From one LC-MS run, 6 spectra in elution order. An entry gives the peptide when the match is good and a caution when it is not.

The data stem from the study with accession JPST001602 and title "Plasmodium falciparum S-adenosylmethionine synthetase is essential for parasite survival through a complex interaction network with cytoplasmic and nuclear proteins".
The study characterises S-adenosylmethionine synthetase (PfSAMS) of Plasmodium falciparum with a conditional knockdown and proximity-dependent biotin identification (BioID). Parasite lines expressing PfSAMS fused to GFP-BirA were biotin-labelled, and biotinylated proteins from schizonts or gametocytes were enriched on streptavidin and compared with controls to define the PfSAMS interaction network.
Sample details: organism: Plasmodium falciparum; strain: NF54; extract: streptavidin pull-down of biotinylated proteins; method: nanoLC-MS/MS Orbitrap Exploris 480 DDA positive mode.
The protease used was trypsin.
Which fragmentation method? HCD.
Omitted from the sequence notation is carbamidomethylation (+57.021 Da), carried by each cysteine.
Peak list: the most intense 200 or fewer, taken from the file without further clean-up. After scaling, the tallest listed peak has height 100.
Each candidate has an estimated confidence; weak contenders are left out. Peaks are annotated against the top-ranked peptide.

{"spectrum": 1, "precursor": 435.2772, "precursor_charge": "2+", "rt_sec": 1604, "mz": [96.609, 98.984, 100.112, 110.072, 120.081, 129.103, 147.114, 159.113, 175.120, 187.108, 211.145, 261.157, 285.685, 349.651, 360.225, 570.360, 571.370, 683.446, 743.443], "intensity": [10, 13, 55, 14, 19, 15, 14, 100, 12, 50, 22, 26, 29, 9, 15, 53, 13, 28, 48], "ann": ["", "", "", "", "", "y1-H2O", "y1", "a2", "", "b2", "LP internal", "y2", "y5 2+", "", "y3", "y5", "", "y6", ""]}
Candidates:
  SVLPIVNK 99%
Calculated mass: 868.5382 Da

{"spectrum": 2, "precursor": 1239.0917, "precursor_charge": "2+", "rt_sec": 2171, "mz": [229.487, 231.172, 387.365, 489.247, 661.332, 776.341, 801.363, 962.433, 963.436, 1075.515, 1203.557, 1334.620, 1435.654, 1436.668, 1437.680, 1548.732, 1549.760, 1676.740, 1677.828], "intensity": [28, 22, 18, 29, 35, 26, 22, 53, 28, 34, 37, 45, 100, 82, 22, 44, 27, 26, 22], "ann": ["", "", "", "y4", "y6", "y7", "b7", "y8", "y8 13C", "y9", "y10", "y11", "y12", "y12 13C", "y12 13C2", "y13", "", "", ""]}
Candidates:
  ETIVDNEQITMQIWDTAGQER 99%
Calculated mass: 2476.1540 Da

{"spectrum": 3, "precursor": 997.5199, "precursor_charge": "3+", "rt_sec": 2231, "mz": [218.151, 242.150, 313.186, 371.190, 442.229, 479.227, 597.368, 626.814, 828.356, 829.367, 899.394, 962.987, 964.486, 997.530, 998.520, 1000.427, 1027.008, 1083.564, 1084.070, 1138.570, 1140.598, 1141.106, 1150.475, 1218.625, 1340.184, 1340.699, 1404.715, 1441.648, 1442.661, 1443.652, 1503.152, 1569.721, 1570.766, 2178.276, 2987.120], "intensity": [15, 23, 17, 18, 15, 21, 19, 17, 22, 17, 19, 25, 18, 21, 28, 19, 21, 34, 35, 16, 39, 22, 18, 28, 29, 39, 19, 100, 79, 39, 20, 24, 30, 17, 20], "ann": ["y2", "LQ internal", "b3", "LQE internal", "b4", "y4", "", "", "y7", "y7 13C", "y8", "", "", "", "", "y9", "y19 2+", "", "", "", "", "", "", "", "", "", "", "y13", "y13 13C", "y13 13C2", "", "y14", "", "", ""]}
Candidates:
  ALQENGVLLEGALLKPNMVTAGYECTAK 90%
Calculated mass: 2989.5253 Da

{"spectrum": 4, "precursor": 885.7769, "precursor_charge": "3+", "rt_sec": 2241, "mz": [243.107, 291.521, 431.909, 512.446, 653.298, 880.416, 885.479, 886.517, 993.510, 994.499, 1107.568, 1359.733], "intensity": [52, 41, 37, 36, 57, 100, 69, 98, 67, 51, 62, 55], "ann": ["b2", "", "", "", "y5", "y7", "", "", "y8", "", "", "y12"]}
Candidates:
  NQIFTTYADNQPGVLIQVYEGER 60%

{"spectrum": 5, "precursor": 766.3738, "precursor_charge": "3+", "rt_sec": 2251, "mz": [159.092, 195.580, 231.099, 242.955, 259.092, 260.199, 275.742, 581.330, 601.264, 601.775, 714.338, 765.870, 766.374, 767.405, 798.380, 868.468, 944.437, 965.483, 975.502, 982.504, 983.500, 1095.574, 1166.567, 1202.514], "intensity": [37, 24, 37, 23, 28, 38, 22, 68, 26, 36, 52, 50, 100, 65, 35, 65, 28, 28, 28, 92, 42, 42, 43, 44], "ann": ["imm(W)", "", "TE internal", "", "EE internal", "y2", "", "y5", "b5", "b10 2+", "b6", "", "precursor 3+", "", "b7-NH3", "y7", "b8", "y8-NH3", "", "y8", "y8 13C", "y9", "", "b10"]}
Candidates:
  NNDKEITEEELNTWSSFLK 90%
Calculated mass: 2296.0859 Da

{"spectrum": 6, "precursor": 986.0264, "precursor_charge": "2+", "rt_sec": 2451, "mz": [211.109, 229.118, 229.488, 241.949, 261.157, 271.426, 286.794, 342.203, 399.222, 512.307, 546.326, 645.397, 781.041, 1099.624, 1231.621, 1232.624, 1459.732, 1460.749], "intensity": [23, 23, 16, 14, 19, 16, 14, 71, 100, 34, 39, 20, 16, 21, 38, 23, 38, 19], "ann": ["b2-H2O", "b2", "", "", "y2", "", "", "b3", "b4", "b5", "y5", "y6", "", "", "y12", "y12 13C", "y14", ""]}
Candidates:
  (+42.01)-SVLGIDIGNDNSVVATINK 90%
Calculated mass: 1970.0320 Da